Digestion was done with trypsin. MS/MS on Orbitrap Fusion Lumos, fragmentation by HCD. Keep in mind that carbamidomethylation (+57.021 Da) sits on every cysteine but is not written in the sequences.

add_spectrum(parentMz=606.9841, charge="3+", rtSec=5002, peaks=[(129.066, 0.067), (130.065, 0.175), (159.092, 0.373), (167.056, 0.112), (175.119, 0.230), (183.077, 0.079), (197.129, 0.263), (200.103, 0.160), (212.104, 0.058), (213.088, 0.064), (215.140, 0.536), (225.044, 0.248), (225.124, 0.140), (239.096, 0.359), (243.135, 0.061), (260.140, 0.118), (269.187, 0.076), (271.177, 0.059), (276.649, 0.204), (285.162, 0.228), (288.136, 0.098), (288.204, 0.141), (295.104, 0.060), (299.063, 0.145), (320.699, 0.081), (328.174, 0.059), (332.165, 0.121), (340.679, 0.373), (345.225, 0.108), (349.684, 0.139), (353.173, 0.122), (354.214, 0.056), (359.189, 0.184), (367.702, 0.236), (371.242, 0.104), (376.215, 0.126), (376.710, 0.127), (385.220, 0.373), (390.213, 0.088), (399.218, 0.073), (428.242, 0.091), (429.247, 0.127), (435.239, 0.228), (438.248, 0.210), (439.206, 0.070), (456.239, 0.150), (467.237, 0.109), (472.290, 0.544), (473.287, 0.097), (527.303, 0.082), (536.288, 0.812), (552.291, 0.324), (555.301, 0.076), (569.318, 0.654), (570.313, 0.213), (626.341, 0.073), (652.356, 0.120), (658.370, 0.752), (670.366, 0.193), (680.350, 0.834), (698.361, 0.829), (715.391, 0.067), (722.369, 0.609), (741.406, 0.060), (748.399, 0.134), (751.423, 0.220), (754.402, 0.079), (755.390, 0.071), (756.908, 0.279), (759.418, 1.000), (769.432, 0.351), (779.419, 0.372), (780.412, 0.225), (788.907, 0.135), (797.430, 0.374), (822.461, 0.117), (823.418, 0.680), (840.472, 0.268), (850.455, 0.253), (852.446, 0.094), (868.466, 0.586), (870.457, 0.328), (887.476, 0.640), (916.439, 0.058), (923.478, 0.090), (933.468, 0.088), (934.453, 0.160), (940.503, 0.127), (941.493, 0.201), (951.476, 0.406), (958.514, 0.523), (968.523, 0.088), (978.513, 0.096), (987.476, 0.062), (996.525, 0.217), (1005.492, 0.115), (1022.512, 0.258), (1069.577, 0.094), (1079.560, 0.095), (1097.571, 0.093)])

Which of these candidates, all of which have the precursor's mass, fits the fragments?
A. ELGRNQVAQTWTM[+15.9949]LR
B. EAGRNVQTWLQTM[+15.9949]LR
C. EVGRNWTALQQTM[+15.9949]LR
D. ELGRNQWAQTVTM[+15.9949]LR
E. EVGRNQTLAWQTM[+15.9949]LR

Answer: A (ELGRNQVAQTWTM[+15.9949]LR). A count of matched b and y ions gives 17 for A, 5 for B, 4 for C, 8 for D and 4 for E.

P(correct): 0.99
Marked peaks:
* 159.092 = Imm-W
* 175.119 = y1
* 200.103 = internal AQ
* 215.140 = a2
* 225.124 = b2-H2O
* 243.135 = b2
* 260.140 = internal TW-CO
* 271.177 = y2-NH3
* 276.649 = b5-H2O++
* 288.136 = internal TW
* 288.204 = y2
* 328.174 = internal GRN
* 340.679 = b6-H2O++
* 349.684 = b6++
* 353.173 = y5-NH3++
* 371.242 = y3-CH4SO
* 390.213 = b7-H2O++
* 399.218 = b7++
* 435.239 = y3
* 438.248 = b4-H2O
* 467.237 = y7-H2O++
* 472.290 = y4-CH4SO
* 536.288 = y4
* 552.291 = b5-H2O
* 658.370 = y5-CH4SO
* 670.366 = a6
* 680.350 = b6-H2O
* 698.361 = b6
* 722.369 = y5
* 756.908 = y13-CH4SO++
* 759.418 = y6-CH4SO
* 769.432 = a7
* 779.419 = b7-H2O
* 788.907 = y13++
* 797.430 = b7
* 823.418 = y6
* 840.472 = a8
* 850.455 = b8-H2O
* 868.466 = b8
* 887.476 = y7-CH4SO
* 933.468 = y7-H2O
* 934.453 = y7-NH3
* 951.476 = y7
* 958.514 = y8-CH4SO
* 978.513 = b9-H2O
* 996.525 = b9
* 1005.492 = y8-NH3
* 1022.512 = y8
* 1069.577 = a10
* 1079.560 = b10-H2O
* 1097.571 = b10